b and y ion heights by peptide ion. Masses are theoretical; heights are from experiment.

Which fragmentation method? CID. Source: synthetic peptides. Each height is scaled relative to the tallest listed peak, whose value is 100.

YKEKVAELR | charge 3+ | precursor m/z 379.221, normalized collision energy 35
175.119 (15) <y1>
244.645 (7) <y4++>
275.155 (13) <b4++>
288.203 (57) <y2>
292.166 (22) <b2>
294.179 (19) <y5++>
324.689 (50) <b5++>
358.227 (93) <y6++>
360.208 (26) <b6++>
417.246 (54) <y3>
421.208 (9) <b3>
422.748 (61) <y7++>
424.729 (11) <b7++>
481.271 (6) <b8++>
486.795 (100) <y8++>
488.283 (98) <y4>
549.303 (17) <b4>
587.351 (24) <y5>
648.372 (4) <b5>

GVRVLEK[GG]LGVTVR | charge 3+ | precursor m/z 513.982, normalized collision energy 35
157.097 (1) <b2>
175.119 (2) <y1>
274.187 (2) <y2>
313.198 (10) <b3>
322.708 (2) <y6++>
375.235 (14) <y3>
412.267 (3) <b4>
443.777 (12) <y7++>
448.769 (20) <b7++>
474.303 (20) <y4>
505.311 (65) <b8++>
508.298 (2) <y8++>
525.351 (20) <b5>
531.325 (100) <y5>
533.822 (11) <b9++>
583.356 (12) <b10++>
614.375 (5) <y10++>
633.880 (4) <b11++>
644.409 (20) <y6>
654.393 (32) <b6>
683.414 (2) <b12++>
692.425 (2) <y11++>
896.531 (2) <b7>

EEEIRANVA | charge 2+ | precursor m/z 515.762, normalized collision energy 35
189.123 (10) <y2>
259.092 (5) <b2>
374.203 (5) <y4>
386.719 (3) <y7++>
421.704 (3) <b7++>
471.238 (100) <b8++>
501.219 (5) <b4>
530.305 (31) <y5>
643.389 (8) <y6>
657.320 (5) <b5>
772.431 (10) <y7>
842.400 (5) <b7>

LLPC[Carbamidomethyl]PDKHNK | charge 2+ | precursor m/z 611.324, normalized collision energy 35
227.175 (2) <b2>
369.698 (1) <y6++>
398.215 (2) <y3>
481.250 (2) <b8++>
484.259 (1) <b4>
498.240 (100) <y8++>
526.310 (6) <y4>
538.271 (5) <b9++>
554.782 (3) <y9++>
581.312 (5) <b5>
696.339 (2) <b6>
738.389 (9) <y6>
824.433 (2) <b7>
898.420 (1) <y7>
961.492 (1) <b8>
995.473 (11) <y8>
1075.535 (3) <b9>